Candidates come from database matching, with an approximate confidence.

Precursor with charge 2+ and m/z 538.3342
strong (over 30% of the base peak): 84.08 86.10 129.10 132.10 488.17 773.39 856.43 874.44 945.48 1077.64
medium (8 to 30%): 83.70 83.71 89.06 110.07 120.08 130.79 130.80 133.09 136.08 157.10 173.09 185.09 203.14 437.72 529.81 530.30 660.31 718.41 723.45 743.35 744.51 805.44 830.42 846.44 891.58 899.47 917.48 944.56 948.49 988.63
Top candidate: SPFSKRIKL
Match confidence: firm, 99%
Molecular formula: C50H86N14O12; Monoisotopic mass: 1074.6550 Da; Precursor error: -1.0 ppm; Intensity explained: 31%; Source protein: BCL11 transcription factor A (BCL11A, Q9H165); Neutral mass: 1074.654 Da
Assigned peaks: [(132.10, "y1"), (744.51, "y6"), (891.58, "y7"), (988.63, "y8"), (185.09, "b2"), (944.56, "b8"), (157.10, "a2"), (84.08, "K-NH3 immonium"), (86.10, "L/I immonium"), (120.08, "F immonium")]

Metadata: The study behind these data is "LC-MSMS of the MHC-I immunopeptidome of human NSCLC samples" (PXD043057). Taxon: Homo sapiens. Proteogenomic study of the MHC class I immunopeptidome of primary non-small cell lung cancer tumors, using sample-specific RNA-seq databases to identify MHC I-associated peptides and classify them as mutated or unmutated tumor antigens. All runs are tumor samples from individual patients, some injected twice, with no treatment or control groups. Sample conditions: material: lung tumor tissue; clinical group: non-small cell lung carcinoma; extract: MHC class I immunoprecipitation (W6/32), eluted peptides. No digest: the peptides were measured without adding a protease. The experiment used orbitrap as its mass spectrometer.